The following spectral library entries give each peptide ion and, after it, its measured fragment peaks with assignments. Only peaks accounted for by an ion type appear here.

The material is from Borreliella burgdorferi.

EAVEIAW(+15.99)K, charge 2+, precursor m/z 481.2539
84.045; 0.04 "immonium E-H2O"
84.081; 0.22 "immonium K-NH3"
86.097; 0.13 "immonium L/I"
102.055; 0.10 "a1+"
129.103; 1.00 "y1-H2O+"
130.087; 0.07 "y1-NH3+"
147.113; 0.11 "y1+"
173.093; 0.10 "a2+"
183.077; 0.05 "b2-H2O+"
201.088; 0.06 "b2+"
282.146; 0.06 "b3-H2O+"
331.178; 0.15 "y2-H2O+"
349.188; 0.08 "y2+"
411.189; 0.04 "b4-H2O+"
420.226; 0.14 "y3+"
533.310; 0.11 "y4+"
644.343; 0.06 "y5-H2O+"
662.353; 0.12 "y5+"
761.422; 0.05 "y6+"
Est. probability: 0.99

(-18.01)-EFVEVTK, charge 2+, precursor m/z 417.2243
74.060; 0.06 "immonium T"
84.045; 0.12 "a1+"
84.081; 0.29 "immonium K-NH3"
101.108; 0.05 "immonium K"
102.055; 0.13 "immonium E"
120.081; 0.51 "immonium F"
129.103; 0.50 "y1-H2O+"
130.087; 0.28 "y1-NH3+"
147.113; 0.58 "y1+"
173.129; 0.07 "int(VT-CO)"
183.113; 0.08 "int(VT-H2O)"
201.124; 0.33 "int(VT)"
229.119; 0.39 "int(VE)"
230.151; 0.20 "y2-H2O+"
231.113; 0.75 "a2+"
248.161; 1.00 "y2+"
259.109; 0.10 "b2+"
328.188; 0.05 "int(VEV)"
329.220; 0.05 "y3-H2O+"
330.182; 0.11 "a3+"
347.230; 0.49 "y3+"
358.177; 0.18 "b3+"
458.263; 0.44 "y4-H2O+"
476.273; 0.77 "y4+"
575.342; 0.30 "y5+"
Est. probability: 0.99

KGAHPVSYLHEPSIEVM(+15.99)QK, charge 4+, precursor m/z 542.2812
110.071; 1.00 "immonium H"
129.102; 0.80 "y1-H2O+"
130.086; 0.20 "y1-NH3+"
136.076; 0.13 "immonium Y"
147.113; 0.31 "y1+"
201.123; 0.11 "int(SI)"
229.118; 0.14 "int(EV)"
258.145; 0.14 "y2-NH3+"
266.125; 0.11 "int(GAH)"
377.194; 0.15 "b4-NH3+"
394.220; 0.33 "b4+"
474.248; 0.23 "y8++"
521.276; 0.17 "y4+"
586.321; 0.11 "y5-CH4SO+"
650.319; 0.21 "y5+"
763.403; 0.11 "y6+"
823.415; 0.16 "b15++"
840.438; 0.13 "b8+"
850.436; 0.18 "y7+"
883.490; 0.35 "y8-CH4SO+"
929.482; 0.11 "y8-H2O+"
936.493; 0.14 "b9-NH3+"
947.488; 0.40 "y8+"
953.522; 0.29 "b9+"
Est. probability: 0.99